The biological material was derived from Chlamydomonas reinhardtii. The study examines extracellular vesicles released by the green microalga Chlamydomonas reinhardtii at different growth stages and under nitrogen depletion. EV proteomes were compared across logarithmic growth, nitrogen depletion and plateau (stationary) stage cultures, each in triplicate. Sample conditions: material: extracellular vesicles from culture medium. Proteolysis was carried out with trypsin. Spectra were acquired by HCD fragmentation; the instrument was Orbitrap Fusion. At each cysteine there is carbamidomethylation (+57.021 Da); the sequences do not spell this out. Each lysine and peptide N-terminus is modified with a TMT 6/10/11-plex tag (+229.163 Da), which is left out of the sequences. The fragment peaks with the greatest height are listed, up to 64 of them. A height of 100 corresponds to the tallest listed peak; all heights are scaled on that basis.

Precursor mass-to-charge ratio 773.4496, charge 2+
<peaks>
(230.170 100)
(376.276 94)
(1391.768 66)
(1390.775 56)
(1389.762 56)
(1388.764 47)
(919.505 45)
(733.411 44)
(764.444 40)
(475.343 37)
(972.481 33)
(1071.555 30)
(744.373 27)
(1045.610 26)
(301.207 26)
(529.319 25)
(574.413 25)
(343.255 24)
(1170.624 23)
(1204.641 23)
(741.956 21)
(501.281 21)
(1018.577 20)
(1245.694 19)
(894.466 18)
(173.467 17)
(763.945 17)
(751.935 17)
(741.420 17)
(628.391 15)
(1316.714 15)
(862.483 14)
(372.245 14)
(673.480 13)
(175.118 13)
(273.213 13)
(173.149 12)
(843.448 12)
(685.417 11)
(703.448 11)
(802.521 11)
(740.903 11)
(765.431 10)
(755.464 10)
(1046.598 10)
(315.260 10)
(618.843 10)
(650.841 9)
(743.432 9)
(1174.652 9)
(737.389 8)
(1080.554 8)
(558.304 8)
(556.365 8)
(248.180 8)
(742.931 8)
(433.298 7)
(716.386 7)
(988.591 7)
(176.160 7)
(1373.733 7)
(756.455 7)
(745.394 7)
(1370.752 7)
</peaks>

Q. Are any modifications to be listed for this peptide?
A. No, none.

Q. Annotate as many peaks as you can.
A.
376.276  y1 +K
475.343  y2 +V
574.413  y3 +V
703.448  y4 +E
802.521  y5 +V
988.591  y7 +GE
1045.610  y8 +G
1174.652  y9 +E
1245.694  y10 +A
301.207  b1 +A
372.245  b2 +A
501.281  b3 +E
558.304  b4 +G
744.373  b6 +GE
843.448  b7 +V
972.481  b8 +E
1071.555  b9 +V
1170.624  b10 +V
273.213  a1
764.444  p-H2O 2+
230.170  cleaved tag

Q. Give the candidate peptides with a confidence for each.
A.
1. AAEGGEVEVVK - confident, 99%
Likely co-fragmented peptide: LGEVGPSGTSGK [z=2] - y2 433.298, b3 529.319, b4 628.391, y6 765.431, y7 862.483, y8 919.505, y9 1018.577, y11 1204.641